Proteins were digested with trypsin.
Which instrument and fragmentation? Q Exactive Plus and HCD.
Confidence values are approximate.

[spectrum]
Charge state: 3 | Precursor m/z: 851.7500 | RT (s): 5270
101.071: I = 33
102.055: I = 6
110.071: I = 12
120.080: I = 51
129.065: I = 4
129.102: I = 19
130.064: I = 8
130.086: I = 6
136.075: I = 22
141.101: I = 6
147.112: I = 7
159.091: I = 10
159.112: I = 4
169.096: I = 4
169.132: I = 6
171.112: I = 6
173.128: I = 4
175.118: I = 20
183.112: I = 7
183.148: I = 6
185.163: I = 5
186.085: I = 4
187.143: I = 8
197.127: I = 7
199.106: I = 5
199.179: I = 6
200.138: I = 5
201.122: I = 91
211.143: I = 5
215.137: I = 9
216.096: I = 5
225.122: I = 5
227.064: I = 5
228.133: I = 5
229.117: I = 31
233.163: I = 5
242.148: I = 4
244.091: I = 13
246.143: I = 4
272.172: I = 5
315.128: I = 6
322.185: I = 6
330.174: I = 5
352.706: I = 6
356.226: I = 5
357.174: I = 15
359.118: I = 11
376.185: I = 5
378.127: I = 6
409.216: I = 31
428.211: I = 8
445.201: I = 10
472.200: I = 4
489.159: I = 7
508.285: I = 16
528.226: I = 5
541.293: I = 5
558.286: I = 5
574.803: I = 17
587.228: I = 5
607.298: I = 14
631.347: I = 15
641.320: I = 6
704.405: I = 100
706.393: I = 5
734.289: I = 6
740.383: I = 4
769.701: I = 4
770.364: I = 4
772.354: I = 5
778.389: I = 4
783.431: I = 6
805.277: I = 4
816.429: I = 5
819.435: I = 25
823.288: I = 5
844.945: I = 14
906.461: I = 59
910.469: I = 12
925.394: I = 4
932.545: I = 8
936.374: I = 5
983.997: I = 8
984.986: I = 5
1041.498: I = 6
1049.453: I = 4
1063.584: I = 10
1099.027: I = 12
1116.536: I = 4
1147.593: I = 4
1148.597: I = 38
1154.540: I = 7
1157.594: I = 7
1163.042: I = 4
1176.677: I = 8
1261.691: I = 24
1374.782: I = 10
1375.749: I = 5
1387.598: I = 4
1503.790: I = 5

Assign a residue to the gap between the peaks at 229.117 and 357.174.
The observed gap, 128.057, agrees with the residue mass of glutamine (Q), 128.059.

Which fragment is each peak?
704.405 y6; 201.122 a2; 906.461 y8; 120.080 imm(F); 1148.597 y9; 101.071 imm(Q); 229.117 b2; 409.216 y3; 819.435 y7; 1261.691 y10; 175.118 y1; 574.803 y9++; 508.285 y4; 357.174 b3; 631.347 y10++; 844.945 y15++; 244.091 int QD; 910.469 y16++; 1099.027 y19++; 359.118 int QDD; 445.201 int K[GG]SD; 983.997 y17++; 197.127 int PV; 1154.540 y20-NH3++; 352.706 y6++; 315.128 int GGAE; 734.289 b6; 378.127 int DDF; 102.055 imm(E); 322.185 y2; 169.132 int PV-CO; 816.429 y14++; 587.228 b5; 558.286 int IK[GG]SD; 356.226 int IK[GG]; 330.174 int K[GG]S; 216.096 int QD-CO; 472.200 b4; 242.148 int LQ; 1387.598 b13-H2O; 186.085 int GGA; 129.065 int GA

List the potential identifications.
DLQDDFMGGAEIIK[GG]SDPVVSFR - very high, 99%